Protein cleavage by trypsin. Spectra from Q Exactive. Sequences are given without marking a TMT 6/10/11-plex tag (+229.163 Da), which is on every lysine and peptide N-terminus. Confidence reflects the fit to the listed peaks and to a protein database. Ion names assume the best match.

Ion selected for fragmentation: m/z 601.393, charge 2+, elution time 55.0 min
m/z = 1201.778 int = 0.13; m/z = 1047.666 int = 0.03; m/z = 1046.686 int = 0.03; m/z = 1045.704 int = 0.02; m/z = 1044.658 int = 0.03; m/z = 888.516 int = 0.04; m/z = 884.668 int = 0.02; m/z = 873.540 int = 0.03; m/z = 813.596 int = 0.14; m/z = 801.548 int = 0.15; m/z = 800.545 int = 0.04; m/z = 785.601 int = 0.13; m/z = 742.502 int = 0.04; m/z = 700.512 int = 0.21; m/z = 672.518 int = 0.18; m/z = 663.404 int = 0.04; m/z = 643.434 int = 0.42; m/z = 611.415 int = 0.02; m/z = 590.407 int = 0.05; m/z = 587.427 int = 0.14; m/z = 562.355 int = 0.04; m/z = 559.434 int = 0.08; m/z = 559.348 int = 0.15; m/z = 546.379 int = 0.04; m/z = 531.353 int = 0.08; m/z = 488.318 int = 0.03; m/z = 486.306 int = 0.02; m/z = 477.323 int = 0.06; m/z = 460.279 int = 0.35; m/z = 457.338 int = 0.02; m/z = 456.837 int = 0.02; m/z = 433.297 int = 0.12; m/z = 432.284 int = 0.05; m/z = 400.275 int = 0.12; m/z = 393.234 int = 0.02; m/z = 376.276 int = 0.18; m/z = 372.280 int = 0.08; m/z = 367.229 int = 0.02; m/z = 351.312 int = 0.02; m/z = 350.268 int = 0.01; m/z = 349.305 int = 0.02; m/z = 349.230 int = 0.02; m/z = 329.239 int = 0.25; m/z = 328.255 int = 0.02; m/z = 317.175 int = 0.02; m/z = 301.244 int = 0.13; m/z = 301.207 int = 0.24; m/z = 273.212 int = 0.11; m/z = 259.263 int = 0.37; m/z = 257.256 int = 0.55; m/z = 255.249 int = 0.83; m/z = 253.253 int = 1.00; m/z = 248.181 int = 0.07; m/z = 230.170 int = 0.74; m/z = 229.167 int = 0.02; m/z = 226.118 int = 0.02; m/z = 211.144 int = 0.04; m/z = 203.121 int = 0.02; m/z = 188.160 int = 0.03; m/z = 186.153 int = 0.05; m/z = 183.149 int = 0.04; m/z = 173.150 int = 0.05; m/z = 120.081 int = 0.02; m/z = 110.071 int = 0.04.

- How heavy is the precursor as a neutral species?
  Computed: 1200.771 Da. Method: (m/z − 1.00728) × 2.

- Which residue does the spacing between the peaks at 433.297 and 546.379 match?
  A gap of 113.082 fits leucine or isoleucine (L/I), residue mass 113.084.

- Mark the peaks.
  376.28 y1, 433.30 y2, 546.38 y3, 643.43 y4, 742.50 y5, 873.54 y6, 329.24 b1, 460.28 b2, 559.35 b3, 301.24 a1, 432.28 a2, 531.35 a3, 1201.78 p, 230.17 cleaved tag

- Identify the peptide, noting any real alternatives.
    VMVPLGK - 99%

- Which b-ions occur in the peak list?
  b1, b2 and b3.

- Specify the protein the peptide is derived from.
  GRAM domain-containing protein (KIW84_033158, A0A9D5B3C0, Pisum sativum), residues 213 to 219.

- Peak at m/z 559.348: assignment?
  For m/z 559.348, the assignment is b3: the first 3 residues (VMV), charge 1+.